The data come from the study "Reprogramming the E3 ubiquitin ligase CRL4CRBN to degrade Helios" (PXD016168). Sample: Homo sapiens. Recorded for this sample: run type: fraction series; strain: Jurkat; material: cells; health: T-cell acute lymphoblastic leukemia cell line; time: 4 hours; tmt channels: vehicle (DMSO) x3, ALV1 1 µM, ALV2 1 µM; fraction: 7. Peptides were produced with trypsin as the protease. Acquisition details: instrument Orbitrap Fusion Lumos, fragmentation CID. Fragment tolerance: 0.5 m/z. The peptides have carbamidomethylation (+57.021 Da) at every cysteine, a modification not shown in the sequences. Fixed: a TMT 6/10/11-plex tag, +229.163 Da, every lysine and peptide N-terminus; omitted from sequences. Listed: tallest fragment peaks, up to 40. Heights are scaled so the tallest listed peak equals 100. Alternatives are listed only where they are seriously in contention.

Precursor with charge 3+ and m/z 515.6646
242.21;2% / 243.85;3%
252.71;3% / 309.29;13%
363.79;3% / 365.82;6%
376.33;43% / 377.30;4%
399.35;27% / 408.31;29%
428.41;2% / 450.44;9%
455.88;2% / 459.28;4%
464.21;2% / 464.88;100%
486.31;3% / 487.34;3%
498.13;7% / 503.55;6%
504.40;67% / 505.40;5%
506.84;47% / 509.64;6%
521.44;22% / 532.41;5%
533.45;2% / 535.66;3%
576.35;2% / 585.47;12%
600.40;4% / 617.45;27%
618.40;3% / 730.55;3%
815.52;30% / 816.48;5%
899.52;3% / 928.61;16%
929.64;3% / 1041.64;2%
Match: VVTAGSAILQK
Confidence: secure
Chemical formula: C64[13C]8H127N15[15N]2O19
Monoisotopic mass: 1543.9703 Da
Precursor mass error: +1.1 ppm
Matched intensity: 81%
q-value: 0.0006
Protein: Protein virilizer homolog (VIRMA, Q69YN4)
Residues: 546-556
Species: Homo sapiens
Residues whose order the peaks leave open: V1-V2, T3-A7
What each peak is: y2++ (252.71); y3++ (309.29); b6-H2O++ (363.79); y4++ (365.82); y1+ (376.33); y1+ iso1 (377.30); b7-H2O++ (399.35); b7++ (408.31); b2+ (428.41); b8-H2O++ (455.88); b8++ (464.88); y2-H2O+ (486.31); y2-NH3+ (487.34); y2+ (504.40); y2+ iso1 (505.40); b9++ (521.44); b10-H2O++ (576.35); b10++ (585.47); y3+ (617.45); y3+ iso1 (618.40); y4+ (730.55); b7+ (815.52); b7+ iso1 (816.48); b8+ (928.61); b8+ iso1 (929.64); b9+ (1041.64)